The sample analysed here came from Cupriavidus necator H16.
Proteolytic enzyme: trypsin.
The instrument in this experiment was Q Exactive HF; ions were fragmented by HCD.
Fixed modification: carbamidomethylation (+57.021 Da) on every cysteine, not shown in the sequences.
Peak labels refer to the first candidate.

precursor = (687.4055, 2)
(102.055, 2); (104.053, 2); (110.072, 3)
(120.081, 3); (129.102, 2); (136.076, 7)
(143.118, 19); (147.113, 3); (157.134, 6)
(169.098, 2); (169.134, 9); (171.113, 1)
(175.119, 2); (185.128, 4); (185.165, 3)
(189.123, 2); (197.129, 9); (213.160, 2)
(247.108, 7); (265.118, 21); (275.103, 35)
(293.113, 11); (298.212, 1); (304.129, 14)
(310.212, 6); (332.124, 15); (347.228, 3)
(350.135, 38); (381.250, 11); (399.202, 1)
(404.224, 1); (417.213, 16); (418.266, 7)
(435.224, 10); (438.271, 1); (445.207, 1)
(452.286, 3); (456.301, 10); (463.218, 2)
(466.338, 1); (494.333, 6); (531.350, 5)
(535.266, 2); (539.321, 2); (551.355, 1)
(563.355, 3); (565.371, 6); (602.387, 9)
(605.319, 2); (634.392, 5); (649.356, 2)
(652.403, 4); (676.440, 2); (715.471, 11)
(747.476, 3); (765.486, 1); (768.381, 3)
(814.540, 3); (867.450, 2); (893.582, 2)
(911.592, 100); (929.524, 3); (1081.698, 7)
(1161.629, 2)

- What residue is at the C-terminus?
  It is lysine (K).

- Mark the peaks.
  911.59 y9, 350.14 b3, 275.10 b2-18, 265.12 a2, 143.12 GI-28 internal, 332.12 b3-18, 715.47 y7, 293.11 b2, 381.25 PVIA internal, 435.22 a4, 456.30 y9(2+), 197.13 PV internal, 169.13 PV-28 internal, 602.39 y6, 1081.70 y11, 136.08 immonium Y, 418.27 y4, 157.13 IA-28 internal, 494.33 PVIAI internal, 565.37 PVIAIA internal, 310.21 IPV internal, 531.35 y5, 185.13 IA internal, 347.23 y3, 147.11 y1, 814.54 y8, 185.17 VI-28 internal, 463.22 b4, 129.10 y1-18, 213.16 VI internal, 893.58 y9-18, 102.06 a1, 445.21 b4-18, 298.21 IAI internal, 171.11 GI internal

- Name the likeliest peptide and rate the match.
  EYGIPVIAIASLK (99%)